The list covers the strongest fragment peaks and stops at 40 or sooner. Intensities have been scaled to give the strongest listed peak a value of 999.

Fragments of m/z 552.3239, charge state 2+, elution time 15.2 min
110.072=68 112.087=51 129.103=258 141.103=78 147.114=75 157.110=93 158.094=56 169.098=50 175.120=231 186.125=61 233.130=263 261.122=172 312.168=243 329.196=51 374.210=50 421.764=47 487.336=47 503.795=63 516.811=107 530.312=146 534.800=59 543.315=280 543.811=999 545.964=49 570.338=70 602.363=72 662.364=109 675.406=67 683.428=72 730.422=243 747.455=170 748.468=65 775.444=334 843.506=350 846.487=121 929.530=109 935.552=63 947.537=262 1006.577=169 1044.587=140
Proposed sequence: RTYIGALPGR
Match confidence: 0.99
Chemical formula: C49H82N16O13; Calculated mass: 1102.6247 Da; Error: +7.7 ppm; Intensity explained: 54%; Backbone bonds with an ion: 7 of 9; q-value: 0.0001; Observed mass: 1102.633 Da
Matched peaks:
112.087  immonium R-NH3
157.110  y1-H2O
158.094  y1-NH3
175.120  y1
312.168  y3-NH3
329.196  y3
543.315  precursor-H2O^2
543.811  precursor-NH3^2
570.338  y6
662.364  b6
683.428  y7
747.455  a7
775.444  b7
846.487  y8
929.530  b9
947.537  y9

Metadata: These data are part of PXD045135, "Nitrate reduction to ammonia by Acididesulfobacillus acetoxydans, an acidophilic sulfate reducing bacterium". organism=Acididesulfobacillus acetoxydans. Digest: trypsin. Data were collected with HCD fragmentation on Orbitrap Exploris 480.